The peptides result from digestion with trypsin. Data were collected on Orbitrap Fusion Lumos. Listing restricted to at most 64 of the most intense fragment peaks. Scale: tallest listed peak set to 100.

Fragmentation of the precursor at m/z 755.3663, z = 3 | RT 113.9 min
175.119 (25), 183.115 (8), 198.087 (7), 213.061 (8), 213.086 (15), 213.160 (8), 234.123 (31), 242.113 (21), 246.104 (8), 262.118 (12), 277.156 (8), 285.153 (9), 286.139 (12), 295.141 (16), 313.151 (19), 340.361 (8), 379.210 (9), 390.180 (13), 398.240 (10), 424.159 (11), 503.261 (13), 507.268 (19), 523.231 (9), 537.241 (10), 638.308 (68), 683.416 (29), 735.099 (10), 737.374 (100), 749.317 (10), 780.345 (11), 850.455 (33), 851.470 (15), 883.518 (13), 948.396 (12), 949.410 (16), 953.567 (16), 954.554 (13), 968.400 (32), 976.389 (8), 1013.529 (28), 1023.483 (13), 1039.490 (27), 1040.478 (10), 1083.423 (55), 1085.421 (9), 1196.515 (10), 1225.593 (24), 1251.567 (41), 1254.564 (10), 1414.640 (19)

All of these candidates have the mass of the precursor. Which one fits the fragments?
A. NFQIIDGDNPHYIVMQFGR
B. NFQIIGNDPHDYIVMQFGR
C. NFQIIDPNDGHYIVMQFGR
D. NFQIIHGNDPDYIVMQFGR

Answer D: NFQIIHGNDPDYIVMQFGR. Match counts for b and y ions: 12 for A, 12 for B, 12 for C and 14 for D.

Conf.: very high
Fragment annotation: 175.119 -> y1; 213.086 -> internal DP; 213.160 -> internal IV; 234.123 -> a2; 262.118 -> b2; 277.156 -> internal YI; 379.210 -> y3; 390.180 -> b3; 424.159 -> internal HGND; 503.261 -> b4; 507.268 -> y4; 638.308 -> y5; 737.374 -> y6; 850.455 -> y7; 1013.529 -> y8; 1039.490 -> b9; 1225.593 -> y10; 1251.567 -> b11; 1414.640 -> b12